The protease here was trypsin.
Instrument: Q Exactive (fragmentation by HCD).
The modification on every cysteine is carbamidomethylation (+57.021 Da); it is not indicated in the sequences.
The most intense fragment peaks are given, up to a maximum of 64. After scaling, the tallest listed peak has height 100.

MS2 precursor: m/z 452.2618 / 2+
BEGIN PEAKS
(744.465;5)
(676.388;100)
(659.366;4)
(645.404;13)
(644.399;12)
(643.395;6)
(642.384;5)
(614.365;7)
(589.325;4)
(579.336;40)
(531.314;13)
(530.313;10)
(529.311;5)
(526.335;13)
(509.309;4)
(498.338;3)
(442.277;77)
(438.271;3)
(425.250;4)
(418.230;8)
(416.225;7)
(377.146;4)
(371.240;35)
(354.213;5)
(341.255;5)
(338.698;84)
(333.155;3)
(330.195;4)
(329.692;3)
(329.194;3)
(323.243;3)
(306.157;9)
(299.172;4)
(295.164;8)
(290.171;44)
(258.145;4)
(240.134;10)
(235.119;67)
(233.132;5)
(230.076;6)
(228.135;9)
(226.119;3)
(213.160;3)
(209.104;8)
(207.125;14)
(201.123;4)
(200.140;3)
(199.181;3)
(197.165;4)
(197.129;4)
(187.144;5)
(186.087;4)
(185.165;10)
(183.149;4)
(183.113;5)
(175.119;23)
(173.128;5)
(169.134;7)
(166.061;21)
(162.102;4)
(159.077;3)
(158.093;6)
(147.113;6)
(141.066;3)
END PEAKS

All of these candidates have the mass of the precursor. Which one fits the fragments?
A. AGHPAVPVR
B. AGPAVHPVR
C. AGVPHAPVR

Candidate C: AGVPHAPVR. Looking at matched b and y ions, we get 2 for A, 3 for B and 8 for C.

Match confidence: confident, 99%
Labelled peaks: y1 at 175.119, y3 at 371.240, y4 at 442.277, y5 at 579.336, y5++ at 290.171, y6 at 676.388, y6++ at 338.698, b3 at 228.135, y1-NH3 at 158.093, y3-NH3 at 354.213, y4-NH3 at 425.250, y6-NH3 at 659.366, a3 at 200.140, int(VP-CO) at 169.134, int(VP) at 197.129, int(PH-CO) at 207.125, int(HA) at 209.104, int(PH) at 235.119, int(PHA) at 306.157